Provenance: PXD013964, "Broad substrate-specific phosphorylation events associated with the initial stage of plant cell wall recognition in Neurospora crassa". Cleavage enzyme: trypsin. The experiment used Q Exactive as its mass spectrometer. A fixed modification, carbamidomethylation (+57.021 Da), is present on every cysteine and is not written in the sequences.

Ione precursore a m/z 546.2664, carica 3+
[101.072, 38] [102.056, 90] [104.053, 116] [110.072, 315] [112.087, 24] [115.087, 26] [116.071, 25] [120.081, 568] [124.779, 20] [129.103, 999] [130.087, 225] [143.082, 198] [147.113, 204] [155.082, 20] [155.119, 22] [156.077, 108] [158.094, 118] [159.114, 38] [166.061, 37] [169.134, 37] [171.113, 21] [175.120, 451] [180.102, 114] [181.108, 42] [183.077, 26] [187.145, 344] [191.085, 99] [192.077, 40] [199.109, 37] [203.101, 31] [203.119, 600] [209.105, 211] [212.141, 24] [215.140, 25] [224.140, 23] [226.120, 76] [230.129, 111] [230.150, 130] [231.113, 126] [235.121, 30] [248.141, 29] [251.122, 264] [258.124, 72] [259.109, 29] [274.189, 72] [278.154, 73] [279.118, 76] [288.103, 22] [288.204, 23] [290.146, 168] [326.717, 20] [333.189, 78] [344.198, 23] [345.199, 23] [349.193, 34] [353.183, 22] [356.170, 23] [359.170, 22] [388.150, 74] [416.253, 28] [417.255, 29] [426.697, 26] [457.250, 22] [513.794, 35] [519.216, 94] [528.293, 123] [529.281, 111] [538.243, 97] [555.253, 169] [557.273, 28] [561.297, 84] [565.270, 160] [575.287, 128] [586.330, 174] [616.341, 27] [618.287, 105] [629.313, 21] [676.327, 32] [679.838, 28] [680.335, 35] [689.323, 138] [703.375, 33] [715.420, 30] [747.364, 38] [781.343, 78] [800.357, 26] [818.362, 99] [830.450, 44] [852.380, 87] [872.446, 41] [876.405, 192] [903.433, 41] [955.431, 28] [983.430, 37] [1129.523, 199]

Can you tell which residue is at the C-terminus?
Lysine [K].

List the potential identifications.
FMTKPEGRDPEAMK (firm)

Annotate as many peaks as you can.
102.056 is imm. E | 104.053 is imm. M | 112.087 is imm. R-NH3 | 120.081 is imm. F | 129.103 is y_1-H2O | 130.087 is y_1-NH3 | 147.113 is y_1 | 251.122 is a_2 | 278.154 is y_2 | 279.118 is b_2 | 349.193 is y_3 | 359.170 is b_6-NH3++ | 555.253 is int PEGRD | 557.273 is y_5-H2O | 565.270 is y_10++ | 575.287 is y_5 | 629.313 is y_11++ | 679.838 is y_12++ | 680.335 is b_12++ | 903.433 is y_8 | 1129.523 is y_10

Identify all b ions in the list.
b2 and b12.